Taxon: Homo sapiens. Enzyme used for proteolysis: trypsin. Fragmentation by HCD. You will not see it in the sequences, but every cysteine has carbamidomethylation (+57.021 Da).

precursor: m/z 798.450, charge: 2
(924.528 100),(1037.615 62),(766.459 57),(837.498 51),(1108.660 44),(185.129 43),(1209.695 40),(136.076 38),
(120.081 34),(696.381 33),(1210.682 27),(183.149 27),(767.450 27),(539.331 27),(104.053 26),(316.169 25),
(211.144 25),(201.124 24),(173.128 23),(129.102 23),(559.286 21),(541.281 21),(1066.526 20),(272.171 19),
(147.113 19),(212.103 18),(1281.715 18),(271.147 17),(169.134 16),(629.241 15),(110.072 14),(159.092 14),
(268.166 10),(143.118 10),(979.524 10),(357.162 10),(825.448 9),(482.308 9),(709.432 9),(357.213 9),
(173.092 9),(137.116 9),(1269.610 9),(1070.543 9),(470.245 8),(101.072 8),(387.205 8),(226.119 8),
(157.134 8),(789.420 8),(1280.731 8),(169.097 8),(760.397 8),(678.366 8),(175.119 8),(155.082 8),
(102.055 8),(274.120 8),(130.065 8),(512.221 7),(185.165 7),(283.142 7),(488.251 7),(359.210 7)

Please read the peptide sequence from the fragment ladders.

For precursor m/z 798.450 and charge 2+: neutral mass 1594.885 Da.

y ladder, read from the C-terminal end, beginning with water plus a proton (19.018):
y1 175.119: +156.101 = R
y2 272.171: +97.052 = P
y4 482.308: +210.137 = tentatively L/I + P, order unknown
y5 539.331: +57.023 = G
y7 709.432: +170.101 = tentatively A + V, or G + L/I, order unknown
y8 766.459: +57.027 = G
y9 837.498: +71.039 = A
y10 924.528: +87.030 = S
y11 1037.615: +113.087 = L/I
y12 1108.660: +71.045 = A
y13 1209.695: +101.035 = T
y14 1280.731: +71.036 = A
MH+ - last y ion: 315.16 = an unassigned stretch

b-ion ladder, read starting at the N-terminus, from a single proton (1.007):
b2 185.129: +184.122 = tentatively A + L/I, order unknown
b3 316.169: +131.040 = M
b4 387.205: +71.036 = A
b5 488.251: +101.046 = T
b6 559.286: +71.035 = A

Combined: [184.122]MATALSAG[170.101]G[210.137]PR. These steps give only the mass of each gap. I and L are not distinguished.

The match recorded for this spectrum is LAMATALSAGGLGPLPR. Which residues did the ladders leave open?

LA accounts for the 184.122 gap (calc. 184.121).
GL accounts for the 170.101 gap (calc. 170.106).
PL accounts for the 210.137 gap (calc. 210.137).
Whole peptide: calculated 1594.886 Da, measured 1594.885.

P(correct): 99%
Peak annotations: 104.053 = imm M; 155.082 = internal GP; 157.134 = a2; 173.092 = internal AT; 173.128 = internal LS-CO; 175.119 = y1; 183.149 = internal PL-CO; 185.129 = b2; 201.124 = internal LS; 211.144 = internal PL; 268.166 = internal LGP; 272.171 = y2; 274.120 = internal AMA; 316.169 = b3; 357.213 = internal ATAL; 359.210 = a4; 387.205 = b4; 470.245 = b5-H2O; 482.308 = y4; 488.251 = b5; 539.331 = y5; 541.281 = b6-H2O; 559.286 = b6; 709.432 = y7; 766.459 = y8; 837.498 = y9; 924.528 = y10; 1037.615 = y11; 1108.660 = y12; 1209.695 = y13; 1280.731 = y14